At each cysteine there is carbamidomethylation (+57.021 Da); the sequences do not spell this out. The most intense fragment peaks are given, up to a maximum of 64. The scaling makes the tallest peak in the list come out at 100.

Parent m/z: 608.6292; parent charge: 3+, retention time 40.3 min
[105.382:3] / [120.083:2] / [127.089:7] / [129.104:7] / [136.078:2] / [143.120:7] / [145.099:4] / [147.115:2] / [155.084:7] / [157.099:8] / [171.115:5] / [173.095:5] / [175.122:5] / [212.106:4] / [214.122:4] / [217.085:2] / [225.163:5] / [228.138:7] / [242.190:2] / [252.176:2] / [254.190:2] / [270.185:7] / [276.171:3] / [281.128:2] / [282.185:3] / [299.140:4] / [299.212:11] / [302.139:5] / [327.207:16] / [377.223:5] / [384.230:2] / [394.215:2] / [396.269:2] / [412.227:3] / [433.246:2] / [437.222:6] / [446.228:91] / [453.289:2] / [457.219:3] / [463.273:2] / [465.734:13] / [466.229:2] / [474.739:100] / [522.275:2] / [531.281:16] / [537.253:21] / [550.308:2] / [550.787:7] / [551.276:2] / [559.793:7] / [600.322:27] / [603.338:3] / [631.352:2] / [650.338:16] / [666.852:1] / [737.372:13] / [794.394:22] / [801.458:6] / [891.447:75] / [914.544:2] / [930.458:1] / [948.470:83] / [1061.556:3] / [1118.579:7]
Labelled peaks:
y1: 175.122
y5: 603.338
y12(2+): 666.852
b2: 217.085
Sequence: TDGAM[Oxidation]DAGNMLKPM[Oxidation]LAR (possible); else TDGAMDAGNM[Oxidation]LKPM[Oxidation]LAR (unlikely); else TDGAM[Oxidation]DAGNM[Oxidation]LKPMLAR (unlikely)
Localization is not certain.
Species: Brochothrix thermosphacta
Observed mass: 1822.866 Da

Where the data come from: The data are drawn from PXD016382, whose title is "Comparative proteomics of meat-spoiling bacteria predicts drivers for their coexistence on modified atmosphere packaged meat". Conditions of this sample: material: bacterial cells; medium: meat simulation medium; time: exponential growth phase. The digestion used trypsin. Setup: Q Exactive HF-X, HCD.